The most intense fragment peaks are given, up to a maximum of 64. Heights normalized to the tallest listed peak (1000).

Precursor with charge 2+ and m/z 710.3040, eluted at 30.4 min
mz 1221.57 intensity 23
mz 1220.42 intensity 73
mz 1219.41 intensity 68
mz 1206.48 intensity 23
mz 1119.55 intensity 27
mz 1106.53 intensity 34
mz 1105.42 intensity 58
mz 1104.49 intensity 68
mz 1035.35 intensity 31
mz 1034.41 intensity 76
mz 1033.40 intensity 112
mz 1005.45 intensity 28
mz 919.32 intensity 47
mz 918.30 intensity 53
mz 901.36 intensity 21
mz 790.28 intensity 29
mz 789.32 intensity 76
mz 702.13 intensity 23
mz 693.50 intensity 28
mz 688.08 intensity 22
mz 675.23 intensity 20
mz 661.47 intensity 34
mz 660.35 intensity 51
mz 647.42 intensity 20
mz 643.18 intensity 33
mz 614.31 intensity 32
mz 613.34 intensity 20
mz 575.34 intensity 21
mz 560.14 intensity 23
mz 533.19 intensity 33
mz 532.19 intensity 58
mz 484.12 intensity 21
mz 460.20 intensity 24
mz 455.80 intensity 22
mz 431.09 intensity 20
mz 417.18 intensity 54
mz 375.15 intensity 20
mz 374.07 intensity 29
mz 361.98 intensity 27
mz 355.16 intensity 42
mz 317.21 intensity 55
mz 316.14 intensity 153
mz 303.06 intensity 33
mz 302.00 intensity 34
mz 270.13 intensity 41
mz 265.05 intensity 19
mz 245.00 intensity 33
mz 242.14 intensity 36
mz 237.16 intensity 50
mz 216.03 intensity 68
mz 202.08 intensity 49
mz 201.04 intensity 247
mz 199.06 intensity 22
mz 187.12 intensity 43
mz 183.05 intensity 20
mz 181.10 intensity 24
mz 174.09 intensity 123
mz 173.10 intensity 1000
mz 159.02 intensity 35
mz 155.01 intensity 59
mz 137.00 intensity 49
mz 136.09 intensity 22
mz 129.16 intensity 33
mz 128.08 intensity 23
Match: TVDADEEQDFDK(+8) - 0.99
Backbone bonds with an ion: 10 of 11
Taxon: Saccharomyces cerevisiae
Measured neutral mass: 1418.593 Da
Matched peaks: 137.00 (y1-H2O) | 155.01 (y1) | 173.10 (a2) | 183.05 (b2-H2O) | 201.04 (b2) | 270.13 (y2) | 316.14 (b3) | 417.18 (y3) | 484.12 (b5-H2O) | 532.19 (y4) | 643.18 (y5-NH3) | 660.35 (y5) | 789.32 (y6) | 790.28 (y6 M+1) | 901.36 (y7-NH3) | 918.30 (y7) | 1033.40 (y8) | 1034.41 (y8 M+1) | 1104.49 (y9) | 1105.42 (y9 M+1) | 1219.41 (y10)

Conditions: Source organism: Saccharomyces cerevisiae. Experimental condition: material: chromatin fraction. The proteins had been digested by trypsin. Acquired on Orbitrap Fusion with HCD. Fragments were measured at unit resolution, so match them within 0.5 m/z.